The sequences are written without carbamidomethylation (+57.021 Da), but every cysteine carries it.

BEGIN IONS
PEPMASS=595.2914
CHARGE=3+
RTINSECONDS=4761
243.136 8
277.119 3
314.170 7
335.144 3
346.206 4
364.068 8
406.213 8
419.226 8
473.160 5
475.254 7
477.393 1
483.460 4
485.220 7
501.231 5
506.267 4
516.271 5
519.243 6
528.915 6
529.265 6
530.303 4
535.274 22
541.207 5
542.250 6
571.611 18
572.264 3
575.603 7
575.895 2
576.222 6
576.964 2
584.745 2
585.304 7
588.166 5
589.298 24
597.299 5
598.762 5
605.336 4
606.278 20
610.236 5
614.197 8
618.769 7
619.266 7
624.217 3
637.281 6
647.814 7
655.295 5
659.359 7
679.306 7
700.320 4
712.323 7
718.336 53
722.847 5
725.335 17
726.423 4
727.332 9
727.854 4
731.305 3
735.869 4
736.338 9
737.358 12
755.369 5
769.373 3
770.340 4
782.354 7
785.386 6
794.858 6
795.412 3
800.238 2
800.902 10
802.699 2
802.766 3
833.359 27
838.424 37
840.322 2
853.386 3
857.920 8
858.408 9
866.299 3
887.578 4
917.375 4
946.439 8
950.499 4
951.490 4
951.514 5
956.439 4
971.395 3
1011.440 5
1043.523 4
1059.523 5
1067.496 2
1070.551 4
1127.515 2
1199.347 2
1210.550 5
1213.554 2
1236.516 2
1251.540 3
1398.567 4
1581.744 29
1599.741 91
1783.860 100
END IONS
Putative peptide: ALELFELIDENEAAGK plus a sodium ion in place of a proton (+21.982 Da), site not determined
P(correct): 90%
Organism: Flavobacterium johnsoniae
Measured neutral mass: 1782.852 Da
Assignments: y(4)+ = 346.206; y(5)+ = 475.254; y(6)+ = 589.298; y(7)+ = 718.336; y(8)+ = 833.359; y(9)+ = 946.439; y(10)+ = 1059.523; y(11)+ = 1210.550; y(12)++ = 679.306; y(13)++ = 735.869; y(14)+ = 1599.741; y(15)+++ = 571.611; b(3)+ = 314.170; b(6)+ = 725.335; b(7)+ = 838.424; b(8)+ = 951.514; y(6)-NH3+ = 572.264; y(7)-H2O+ = 700.320; y(13)-NH3++ = 727.332; y(14)-H2O+ = 1581.744; prec+ = 1783.860

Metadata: Sample source (organism): Flavobacterium johnsoniae. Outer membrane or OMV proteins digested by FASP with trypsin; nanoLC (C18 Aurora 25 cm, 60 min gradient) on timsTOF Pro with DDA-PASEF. Conditions of this sample: medium: CYE medium. The proteins underwent trypsin digestion. Recorded on timsTOF Pro.